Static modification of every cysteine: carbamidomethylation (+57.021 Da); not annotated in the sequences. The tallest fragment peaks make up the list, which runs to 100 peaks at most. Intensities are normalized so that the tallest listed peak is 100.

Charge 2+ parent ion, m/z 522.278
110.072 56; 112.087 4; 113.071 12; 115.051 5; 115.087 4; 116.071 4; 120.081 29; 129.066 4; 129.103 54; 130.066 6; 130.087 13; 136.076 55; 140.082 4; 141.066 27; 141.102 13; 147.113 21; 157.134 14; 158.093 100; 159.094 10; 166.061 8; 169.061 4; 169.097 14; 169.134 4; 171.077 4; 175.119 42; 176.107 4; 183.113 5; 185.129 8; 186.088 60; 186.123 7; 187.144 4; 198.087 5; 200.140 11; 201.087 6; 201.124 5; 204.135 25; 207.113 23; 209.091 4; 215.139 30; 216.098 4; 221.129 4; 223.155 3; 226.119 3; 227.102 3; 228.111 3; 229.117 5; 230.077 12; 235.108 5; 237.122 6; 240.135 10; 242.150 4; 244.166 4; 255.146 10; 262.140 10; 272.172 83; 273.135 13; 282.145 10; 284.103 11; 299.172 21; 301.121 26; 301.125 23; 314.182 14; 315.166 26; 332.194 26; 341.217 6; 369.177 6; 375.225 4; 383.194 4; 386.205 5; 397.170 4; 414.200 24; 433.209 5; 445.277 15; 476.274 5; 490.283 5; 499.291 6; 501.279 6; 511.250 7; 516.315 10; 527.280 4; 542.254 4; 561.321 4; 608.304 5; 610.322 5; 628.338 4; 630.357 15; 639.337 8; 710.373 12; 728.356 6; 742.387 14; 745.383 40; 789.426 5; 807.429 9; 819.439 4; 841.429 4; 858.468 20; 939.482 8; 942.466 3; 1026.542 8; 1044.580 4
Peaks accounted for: 147.113 y1 +K, 204.135 y2 +G, 332.194 y3 +Q, 445.277 y4 +L, 516.315 y5 +A, 630.357 y6 +N, 745.383 y7 +D, 858.468 y8 +I, 186.088 b2 +NA, 299.172 b3 +I, 414.200 b4 +D, 129.103 y1-H2O, 130.087 y1-NH3, 186.123 y2-H2O, 314.182 y3-H2O, 315.166 y3-NH3, 499.291 y5-NH3, 728.356 y7-NH3, 169.061 b2-NH3, 282.145 b3-NH3, 397.170 b4-NH3, 158.093 a2, 386.205 a4
Peptide: NAIDNALQGK [99%]
Theoretical neutral mass: 1042.5407 Da | Intensity explained: 39% | Bond coverage: 8 of 9 | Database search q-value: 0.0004 | Observed mass: 1042.541 Da | Stretches of unproven order: N1-A2

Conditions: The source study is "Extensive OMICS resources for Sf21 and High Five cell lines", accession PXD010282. Species listed for the study: Spodoptera frugiperda and Trichoplusia ni. The sample: strain: Sf21; material: cells; extract: tryptic peptides, high pH reversed-phase prefractionated; method: MaxQuant Andromeda peak list, HCD FTMS. Proteins were digested with trypsin. Note that fragments of known charge are reported as if singly charged.